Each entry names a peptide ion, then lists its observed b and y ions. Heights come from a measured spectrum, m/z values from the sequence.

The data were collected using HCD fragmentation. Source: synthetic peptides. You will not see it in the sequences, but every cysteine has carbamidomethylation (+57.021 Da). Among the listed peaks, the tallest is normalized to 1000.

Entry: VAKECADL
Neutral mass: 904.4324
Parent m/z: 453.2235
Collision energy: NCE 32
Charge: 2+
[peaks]
132.1019|824 y1+
171.1128|330 b2+
247.1288|517 y2+
299.2078|88 b3+
428.2504|242 b4+
478.1966|198 y4+
588.2810|220 b5+
659.3181|231 b6+
735.3342|824 y6+
774.3451|571 b7+
806.3713|1000 y7+
//

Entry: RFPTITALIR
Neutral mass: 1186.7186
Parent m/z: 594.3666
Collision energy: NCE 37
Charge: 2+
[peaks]
175.1190|970 y1+
287.1896|10 y5++
288.2030|60 y2+
304.1768|180 b2+
358.7081|80 b6++
394.2267|30 b7++
401.2871|40 y3+
442.7818|100 y8++
450.7687|10 b8++
472.3242|60 y4+
502.2773|90 b4+
516.3160|10 y9++
573.3719|180 y5+
615.3613|90 b5+
686.4559|130 y6+
716.4090|110 b6+
787.4461|480 b7+
884.5564|1000 y8+
900.5302|500 b8+
1013.6143|170 b9+
1031.6248|460 y9+
//

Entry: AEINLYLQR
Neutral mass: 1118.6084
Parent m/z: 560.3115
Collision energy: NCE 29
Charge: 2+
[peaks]
175.1190|100 y1+
201.0870|660 b2+
303.1775|130 y2+
314.1711|90 b3+
346.7081|10 y5++
416.2616|310 y3+
428.2140|90 b4+
460.2716|60 y7++
541.2980|80 b5+
579.3250|780 y4+
692.4090|500 y5+
704.3614|20 b6+
806.4519|1000 y6+
919.5359|520 y7+
1048.5786|20 y8+
//

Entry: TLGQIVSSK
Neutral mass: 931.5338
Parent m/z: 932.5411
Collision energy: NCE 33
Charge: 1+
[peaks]
147.1128|60 y1+
215.1390|410 b2+
234.1448|140 y2+
272.1605|80 b3+
321.1768|500 y3+
400.2191|1000 b4+
420.2453|810 y4+
513.3031|510 b5+
533.3293|370 y5+
612.3715|180 b6+
661.3879|50 y6+
718.4094|480 y7+
831.4935|50 y8+
//

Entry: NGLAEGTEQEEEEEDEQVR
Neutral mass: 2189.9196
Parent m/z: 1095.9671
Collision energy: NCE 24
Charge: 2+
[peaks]
172.0717|278 b2+
175.1190|444 y1+
285.1557|1000 b3+
356.1928|556 b4+
402.2459|278 y3+
485.2354|500 b5+
531.2885|333 y4+
542.2569|111 b6+
643.3046|111 b7+
646.3155|333 y5+
772.3472|167 b8+
775.3581|389 y6+
900.4058|167 b9+
904.4007|500 y7+
918.3743|333 y15++
953.8929|667 y16++
1010.4349|167 y17++
1029.4484|222 b10+
1033.4432|500 y8+
1038.9457|111 y18++
1158.4910|167 b11+
1162.4858|556 y9+
1287.5336|111 b12+
1291.5284|611 y10+
1416.5762|56 b13+
1419.5870|556 y11+
1548.6296|389 y12+
1649.6772|222 y13+
1660.6456|56 b15+
1706.6987|833 y14+
1835.7413|333 y15+
1906.7784|278 y16+
//

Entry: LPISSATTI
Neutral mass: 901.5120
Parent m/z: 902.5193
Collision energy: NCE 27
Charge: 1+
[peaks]
211.1441|700 b2+
233.1496|130 y2+
324.2282|410 b3+
334.1973|120 y3+
405.2344|40 y4+
411.2602|700 b4+
492.2664|60 y5+
498.2922|370 b5+
569.3293|1000 b6+
579.2985|320 y6+
670.3770|860 b7+
692.3825|60 y7+
771.4247|590 b8+
789.4352|710 y8+
//

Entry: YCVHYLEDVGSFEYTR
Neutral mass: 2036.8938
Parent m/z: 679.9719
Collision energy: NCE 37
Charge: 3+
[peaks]
175.1190|290 y1+
276.1666|130 y2+
324.1013|170 b2+
358.1741|40 y5++
362.1496|40 b5++
401.6901|10 y6++
423.1697|70 b3+
439.2299|620 y3+
483.2129|20 b7++
540.7264|110 b8++
560.2286|510 b4+
568.2725|620 y4+
715.3409|400 y5+
723.2919|350 b5+
802.3730|360 y6+
808.3730|50 y13++
836.3760|160 b6+
859.3945|1000 y7+
958.4629|100 y8+
965.4186|80 b7+
1073.4899|70 y9+
1080.4456|330 b8+
1179.5139|20 b9+
1202.5323|20 y10+
1236.5354|20 b10+
1315.6165|10 y11+
1478.6798|10 y12+
//

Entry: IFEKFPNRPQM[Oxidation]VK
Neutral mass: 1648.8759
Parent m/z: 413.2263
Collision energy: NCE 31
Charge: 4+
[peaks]
147.1128|180 y1+
246.1812|50 y2+
261.1598|40 b2+
329.1798|30 y8+++
378.2026|20 y9+++
393.2166|20 y3+
420.9009|70 y10+++
444.7396|60 y7++
463.9151|20 y11+++
493.2660|1000 y8++
512.9379|370 y12+++
566.8002|620 y9++
618.3279|50 y5+
630.8477|420 y10++
695.3690|150 y11++
774.4291|10 y6+
888.4720|20 y7+
985.5248|140 y8+
1132.5931|20 y9+
//

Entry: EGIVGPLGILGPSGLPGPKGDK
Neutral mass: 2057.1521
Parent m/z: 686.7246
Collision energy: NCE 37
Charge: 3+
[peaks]
147.1128|30 y1+
187.0713|260 b2+
300.1554|190 b3+
319.1612|60 y3+
349.6952|70 y7++
399.2238|10 b4+
447.2562|10 y4+
526.7904|70 y11++
544.3090|130 y5+
555.3011|70 y12++
601.3304|100 y6+
611.8431|40 y13++
696.8959|20 y15++
698.3832|1000 y7+
723.4036|30 b8+
801.9643|20 y17++
811.4672|40 y8+
830.4750|30 y18++
836.4876|20 b9+
868.4887|80 y9+
955.5208|60 y10+
956.5306|30 b21++
1052.5735|190 y11+
1109.5950|370 y12+
1222.6790|210 y13+
1335.7631|20 y14+
1392.7845|50 y15+
1505.8687|10 y16+
//